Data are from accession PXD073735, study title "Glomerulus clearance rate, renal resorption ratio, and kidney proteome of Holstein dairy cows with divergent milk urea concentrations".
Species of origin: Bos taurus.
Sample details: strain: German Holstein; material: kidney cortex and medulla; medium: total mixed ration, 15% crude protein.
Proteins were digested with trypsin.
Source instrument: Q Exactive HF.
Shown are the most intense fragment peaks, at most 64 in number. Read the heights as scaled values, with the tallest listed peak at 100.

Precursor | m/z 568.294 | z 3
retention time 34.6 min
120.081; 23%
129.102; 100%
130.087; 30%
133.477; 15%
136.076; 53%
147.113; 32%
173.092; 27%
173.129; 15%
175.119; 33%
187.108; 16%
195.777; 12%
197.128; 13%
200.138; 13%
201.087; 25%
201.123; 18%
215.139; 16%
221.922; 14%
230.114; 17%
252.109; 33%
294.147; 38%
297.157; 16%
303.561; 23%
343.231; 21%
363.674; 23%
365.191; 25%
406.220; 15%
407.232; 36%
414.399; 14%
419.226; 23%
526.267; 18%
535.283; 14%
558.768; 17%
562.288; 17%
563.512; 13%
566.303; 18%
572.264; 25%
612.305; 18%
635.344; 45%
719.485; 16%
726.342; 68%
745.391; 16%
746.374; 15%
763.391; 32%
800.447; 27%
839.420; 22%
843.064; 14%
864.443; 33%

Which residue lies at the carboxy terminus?
Lysine, written K.

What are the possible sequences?
#1 AEKENPGLTQDIIM[Oxidation]K: almost certain, 99%

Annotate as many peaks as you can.
129.102 -> y1-H2O, 130.087 -> y1-NH3, 147.113 -> y1, 173.092 -> a2, 197.128 -> internal LT-H2O, 201.087 -> b2, 215.139 -> internal LT, 230.114 -> internal TQ, 294.147 -> y2, 343.231 -> y3-CH4SO, 363.674 -> b7++, 407.232 -> y3, 562.288 -> p-H2O+++, 566.303 -> y10++, 572.264 -> b5, 635.344 -> y5, 726.342 -> b7, 745.391 -> y6-H2O, 746.374 -> y6-NH3, 763.391 -> y6, 800.447 -> y7-CH4SO, 839.420 -> b8, 864.443 -> y7

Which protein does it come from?
Programmed cell death protein 10 (PDCD10, Q0VCQ6), residues 51 to 65.

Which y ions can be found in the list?
y1, y2, y3, y5, y6, y7 and y10.

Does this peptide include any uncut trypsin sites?
The missed-cleavage count is 1, with no cut after K3.